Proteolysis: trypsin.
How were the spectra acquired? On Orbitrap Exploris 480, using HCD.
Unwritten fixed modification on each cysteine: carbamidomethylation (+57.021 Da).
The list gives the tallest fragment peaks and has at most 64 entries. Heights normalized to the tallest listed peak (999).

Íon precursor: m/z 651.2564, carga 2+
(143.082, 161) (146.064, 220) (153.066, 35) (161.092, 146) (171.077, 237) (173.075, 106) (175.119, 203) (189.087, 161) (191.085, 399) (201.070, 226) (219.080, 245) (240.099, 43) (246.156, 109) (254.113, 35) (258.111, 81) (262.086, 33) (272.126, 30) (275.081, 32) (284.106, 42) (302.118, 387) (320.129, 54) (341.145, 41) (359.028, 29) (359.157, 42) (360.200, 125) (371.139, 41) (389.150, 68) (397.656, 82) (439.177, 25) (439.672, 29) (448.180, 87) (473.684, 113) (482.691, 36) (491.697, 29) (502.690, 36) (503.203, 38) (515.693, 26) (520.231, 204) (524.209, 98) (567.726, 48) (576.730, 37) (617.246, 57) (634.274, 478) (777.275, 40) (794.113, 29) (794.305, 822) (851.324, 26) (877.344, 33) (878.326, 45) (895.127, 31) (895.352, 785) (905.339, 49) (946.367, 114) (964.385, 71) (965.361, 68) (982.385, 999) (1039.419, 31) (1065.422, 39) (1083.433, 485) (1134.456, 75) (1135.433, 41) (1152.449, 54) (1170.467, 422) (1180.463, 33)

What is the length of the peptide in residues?
11 residues in total.

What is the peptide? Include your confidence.
MSTSTCNCNAR, 99%

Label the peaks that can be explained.
int(ST-CO) (161.092); int(ST-H2O) (171.077); y1 (175.119); int(ST) (189.087); a2 (191.085); b2-H2O (201.070); b2 (219.080); y2 (246.156); int(TC) (262.086); int(CN) (275.081); b3-H2O (302.118); b3 (320.129); y3 (360.200); b4-H2O (389.150); y6++ (397.656); y7-H2O++ (439.177); y7++ (448.180); y8-H2O++ (482.691); y8++ (491.697); y4-NH3 (503.203); y4 (520.231); y10-H2O++ (576.730); y5-NH3 (617.246); y5 (634.274); y6-NH3 (777.275); y6 (794.305); y7-H2O (877.344); y7-NH3 (878.326); y7 (895.352); y8-NH3 (965.361); y8 (982.385); y9-H2O (1065.422); y9 (1083.433); y10-H2O (1152.449); y10 (1170.467)